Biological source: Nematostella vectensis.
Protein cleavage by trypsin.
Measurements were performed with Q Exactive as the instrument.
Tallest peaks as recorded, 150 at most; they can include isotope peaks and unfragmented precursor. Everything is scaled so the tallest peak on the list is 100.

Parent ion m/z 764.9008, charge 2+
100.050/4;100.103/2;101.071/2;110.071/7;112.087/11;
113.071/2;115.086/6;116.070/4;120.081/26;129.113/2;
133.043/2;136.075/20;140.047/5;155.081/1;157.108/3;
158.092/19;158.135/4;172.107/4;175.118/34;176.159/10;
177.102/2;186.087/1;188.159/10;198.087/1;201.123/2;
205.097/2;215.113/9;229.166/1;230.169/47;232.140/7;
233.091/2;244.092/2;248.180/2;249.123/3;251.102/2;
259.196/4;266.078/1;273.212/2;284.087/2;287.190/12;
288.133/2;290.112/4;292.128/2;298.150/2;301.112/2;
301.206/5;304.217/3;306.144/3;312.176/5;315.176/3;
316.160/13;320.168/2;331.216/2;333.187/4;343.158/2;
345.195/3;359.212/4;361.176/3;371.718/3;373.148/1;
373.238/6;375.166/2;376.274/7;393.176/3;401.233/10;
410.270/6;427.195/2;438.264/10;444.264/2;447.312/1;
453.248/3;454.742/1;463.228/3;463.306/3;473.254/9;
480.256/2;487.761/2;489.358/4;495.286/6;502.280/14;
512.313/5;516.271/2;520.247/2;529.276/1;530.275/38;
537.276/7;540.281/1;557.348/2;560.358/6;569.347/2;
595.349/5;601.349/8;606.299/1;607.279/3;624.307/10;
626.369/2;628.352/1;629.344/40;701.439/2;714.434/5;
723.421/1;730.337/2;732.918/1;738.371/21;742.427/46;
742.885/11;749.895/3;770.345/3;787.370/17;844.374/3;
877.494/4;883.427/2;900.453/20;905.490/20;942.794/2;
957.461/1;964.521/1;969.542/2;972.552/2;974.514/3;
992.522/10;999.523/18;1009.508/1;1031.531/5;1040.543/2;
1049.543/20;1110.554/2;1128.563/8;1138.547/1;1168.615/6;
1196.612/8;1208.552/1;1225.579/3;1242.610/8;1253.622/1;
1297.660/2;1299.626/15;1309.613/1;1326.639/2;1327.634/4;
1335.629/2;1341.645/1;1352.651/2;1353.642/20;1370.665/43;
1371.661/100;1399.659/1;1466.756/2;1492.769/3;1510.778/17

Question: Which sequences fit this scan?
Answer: [+229.1629]-GNEVLYSGFTGR
Confidence: 99%

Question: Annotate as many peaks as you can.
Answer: 230.169 tag ion, 742.427 b5+, 629.344 b4+, 530.275 b3+, 175.118 y1+, 120.081 imm(F), 905.490 b6+, 900.453 y8+, 1049.543 b8+, 136.075 imm(Y), 158.092 y1-NH3+, 999.523 y9+, 787.370 y7+, 502.280 a3+, 316.160 y3-NH3+, 287.190 b1+, 112.087 imm(R-NH3), 992.522 b7+, 624.307 y6+, 401.233 b2+, 215.113 y2-NH3+, 1242.610 y11+, 1128.563 y10+, 601.349 a4+, 1196.612 b9+, 232.140 y2+, 537.276 y5+, 373.238 a2+, 1168.615 a9+, 714.434 a5+, 1031.531 b8-H2O+, 877.494 a6+, 333.187 y3+, 259.196 a1+, 315.176 y3-H2O+, 157.108 y1-H2O+, 974.514 b7-H2O+, 249.123 int. FT, 770.345 y7-NH3+, 1225.579 y11-NH3+, 463.228 y4-NH3+, 306.144 int. GFT, 393.176 int. SGFT, 607.279 y6-NH3+, 480.256 y4+, 292.128 int. SGF, 244.092 int. NE, 1297.660 b10+, 1110.554 y10-H2O+, 883.427 y8-NH3+, 520.247 y5-NH3+, 177.102 int. GF-CO, 251.102 int. YS, 233.091 int. YS-H2O, 343.158 int. NEV, 205.097 int. GF, 288.133 int. GFT-H2O, 129.113 imm(R), 606.299 y6-H2O+, 964.521 a7+

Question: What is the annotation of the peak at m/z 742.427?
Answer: Assignment for m/z 742.427: b5+, i.e. the first 5 residues (GNEVL), charge 1+.